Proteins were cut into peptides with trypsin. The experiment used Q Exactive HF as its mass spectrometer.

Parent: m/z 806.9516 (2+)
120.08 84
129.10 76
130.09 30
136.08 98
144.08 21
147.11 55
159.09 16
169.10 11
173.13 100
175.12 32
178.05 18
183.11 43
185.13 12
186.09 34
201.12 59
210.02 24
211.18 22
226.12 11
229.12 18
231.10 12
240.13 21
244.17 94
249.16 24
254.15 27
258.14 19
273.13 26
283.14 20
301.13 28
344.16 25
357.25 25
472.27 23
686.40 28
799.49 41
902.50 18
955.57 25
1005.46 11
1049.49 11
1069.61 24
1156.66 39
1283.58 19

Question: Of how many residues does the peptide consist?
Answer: Residue count: 16.

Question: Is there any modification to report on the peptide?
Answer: The answer is no.

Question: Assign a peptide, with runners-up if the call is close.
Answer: ISANASNGVLTIDLPK, probability 99%

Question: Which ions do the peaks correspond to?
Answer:
a2	173.13
y2	244.17
y1-H2O	129.10
b2	201.12
y1	147.11
b2-H2O	183.11
y7	799.49
y11	1156.66
int(AN)	186.09
y1-NH3	130.09
y6	686.40
b3-H2O	254.15
y3	357.25
int(SANA)	344.16
y9	955.57
y10	1069.61
y4	472.27
int(ID)	229.12

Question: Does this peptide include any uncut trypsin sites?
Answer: Zero missed sites.

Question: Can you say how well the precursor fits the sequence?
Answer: A theoretical m/z of 806.9489 puts the error at +3.4 ppm.

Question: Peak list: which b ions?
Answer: b2.